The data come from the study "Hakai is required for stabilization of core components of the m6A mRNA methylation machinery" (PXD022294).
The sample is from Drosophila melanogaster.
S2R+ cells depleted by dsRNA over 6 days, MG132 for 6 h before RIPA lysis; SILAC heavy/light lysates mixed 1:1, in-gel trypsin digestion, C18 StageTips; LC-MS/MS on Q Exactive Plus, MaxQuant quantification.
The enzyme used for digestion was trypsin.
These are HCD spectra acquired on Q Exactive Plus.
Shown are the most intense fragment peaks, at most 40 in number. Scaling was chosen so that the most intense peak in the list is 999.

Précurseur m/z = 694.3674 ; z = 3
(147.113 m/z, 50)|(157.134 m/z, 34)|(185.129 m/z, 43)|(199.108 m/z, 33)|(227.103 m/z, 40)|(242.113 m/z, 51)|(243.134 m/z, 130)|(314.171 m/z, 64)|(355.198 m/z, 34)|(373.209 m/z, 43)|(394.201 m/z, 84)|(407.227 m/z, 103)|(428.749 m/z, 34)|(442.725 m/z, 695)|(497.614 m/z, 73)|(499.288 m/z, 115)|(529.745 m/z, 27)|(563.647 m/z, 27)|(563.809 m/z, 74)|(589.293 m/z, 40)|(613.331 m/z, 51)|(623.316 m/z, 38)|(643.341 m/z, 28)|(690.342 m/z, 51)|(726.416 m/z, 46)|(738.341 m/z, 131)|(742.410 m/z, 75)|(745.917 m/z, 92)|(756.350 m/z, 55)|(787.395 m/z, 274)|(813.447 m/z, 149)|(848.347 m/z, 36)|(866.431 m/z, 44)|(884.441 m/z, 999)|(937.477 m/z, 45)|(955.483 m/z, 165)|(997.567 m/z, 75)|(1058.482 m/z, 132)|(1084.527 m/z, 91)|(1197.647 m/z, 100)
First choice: SALKQDVAALEAPPTGGNVDK
Estimated probability: 99%
PTMs: none; Elemental formula: C89H149N25O32; Calculated monoisotopic mass: 2080.0800 Da; Precursor error: +0.2 ppm; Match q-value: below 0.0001; Measured neutral mass: 2080.080 Da; Order taken from the database: S1-D6, A9-L10, G16-D20
Labelled peaks:
(147.113 m/z, 50) = y1|(157.134 m/z, 34) = AL-CO internal|(185.129 m/z, 43) = AL internal|(199.108 m/z, 33) = PT internal|(227.103 m/z, 40) = ?|(242.113 m/z, 51) = ?|(243.134 m/z, 130) = LE internal|(314.171 m/z, 64) = ALE internal|(355.198 m/z, 34) = ?|(373.209 m/z, 43) = ?|(394.201 m/z, 84) = y8++|(407.227 m/z, 103) = b8++|(428.749 m/z, 34) = ?|(442.725 m/z, 695) = y9++|(497.614 m/z, 73) = ?|(499.288 m/z, 115) = b10++|(529.745 m/z, 27) = ?|(563.647 m/z, 27) = ?|(563.809 m/z, 74) = b11++|(589.293 m/z, 40) = y6|(613.331 m/z, 51) = ?|(623.316 m/z, 38) = ?|(643.341 m/z, 28) = b6|(690.342 m/z, 51) = y7|(726.416 m/z, 46) = ?|(738.341 m/z, 131) = ?|(742.410 m/z, 75) = b7|(745.917 m/z, 92) = ?|(756.350 m/z, 55) = ?|(787.395 m/z, 274) = y8|(813.447 m/z, 149) = b8|(848.347 m/z, 36) = ?|(866.431 m/z, 44) = y9-H2O|(884.441 m/z, 999) = y9|(937.477 m/z, 45) = y10-H2O|(955.483 m/z, 165) = y10|(997.567 m/z, 75) = b10|(1058.482 m/z, 132) = ?|(1084.527 m/z, 91) = y11|(1197.647 m/z, 100) = b12